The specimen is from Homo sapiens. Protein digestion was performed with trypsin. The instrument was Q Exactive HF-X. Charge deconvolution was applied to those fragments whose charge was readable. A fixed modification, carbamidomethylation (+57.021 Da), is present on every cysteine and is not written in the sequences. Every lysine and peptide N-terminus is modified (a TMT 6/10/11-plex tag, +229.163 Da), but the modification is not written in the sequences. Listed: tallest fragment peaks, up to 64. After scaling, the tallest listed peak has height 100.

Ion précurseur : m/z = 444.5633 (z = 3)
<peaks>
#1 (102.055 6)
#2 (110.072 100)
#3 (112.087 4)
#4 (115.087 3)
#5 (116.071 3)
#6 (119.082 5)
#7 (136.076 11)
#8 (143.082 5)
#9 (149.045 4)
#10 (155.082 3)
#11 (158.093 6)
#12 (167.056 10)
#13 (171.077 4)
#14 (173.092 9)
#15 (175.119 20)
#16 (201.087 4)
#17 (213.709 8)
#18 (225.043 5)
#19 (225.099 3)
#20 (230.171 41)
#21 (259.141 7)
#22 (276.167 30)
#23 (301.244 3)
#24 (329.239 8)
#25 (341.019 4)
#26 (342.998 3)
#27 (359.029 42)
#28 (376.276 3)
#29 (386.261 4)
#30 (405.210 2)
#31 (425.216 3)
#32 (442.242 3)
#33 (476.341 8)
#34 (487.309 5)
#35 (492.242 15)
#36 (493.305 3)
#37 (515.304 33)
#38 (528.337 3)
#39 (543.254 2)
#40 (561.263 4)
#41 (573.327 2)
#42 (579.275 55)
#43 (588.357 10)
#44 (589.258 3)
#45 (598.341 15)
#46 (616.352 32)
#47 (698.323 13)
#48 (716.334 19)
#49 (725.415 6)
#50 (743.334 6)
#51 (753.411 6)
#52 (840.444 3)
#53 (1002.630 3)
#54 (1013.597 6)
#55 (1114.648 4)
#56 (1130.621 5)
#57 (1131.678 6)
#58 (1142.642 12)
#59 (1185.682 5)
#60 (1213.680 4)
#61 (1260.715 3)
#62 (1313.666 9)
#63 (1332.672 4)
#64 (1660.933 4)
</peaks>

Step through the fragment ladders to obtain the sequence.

At charge 3+, a precursor m/z of 444.5633 gives a neutral mass of 1330.668 Da.

From the C-terminus, the y series, with water plus one proton (19.018) as its origin:
y1 175.119: +156.101 = R
y2 276.167: +101.048 = T
y3 405.210: +129.043 = E
y4 492.242: +87.032 = S
y5 579.275: +87.033 = S
y6 716.334: +137.059 = H
Delta (MH+ - last y): 615.34 = a gap (residues unknown)

For the b series, read from the N-terminus and start from a proton (1.007):
b1 329.239: +328.232 = V with the terminal +229.16
b(n) 515.304: +186.065 = maybe W, or A + D, or E + G; order not shown
b(n) 616.352: +101.048 = T
b(n) 753.411: +137.059 = H
b(n) 840.444: +87.033 = S

Together the steps give V(186.065 Da)THSSETR, with each open stretch written as its mass.

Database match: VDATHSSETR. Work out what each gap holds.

Gap 186.065 -> DA (186.064)
Total: 1330.668 Da calculated, 1330.668 Da from the precursor.

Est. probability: 0.99
Labelled peaks:
ion	m/z
imm E	102.055
imm H	110.072
imm R-NH3	112.087
int. AT-H2O	155.082
y1-NH3	158.093
int. AT	173.092
y1	175.119
int. HS	225.099
whole tag	230.171
y2-NH3	259.141
y2	276.167
a1	301.244
b1	329.239
y3	405.210
a3	487.309
y4	492.242
b3	515.304
y5-H2O	561.263
y5	579.275
a4	588.357
b4-H2O	598.341
b4	616.352
y6-H2O	698.323
y6	716.334
a5	725.415
b5	753.411
b6	840.444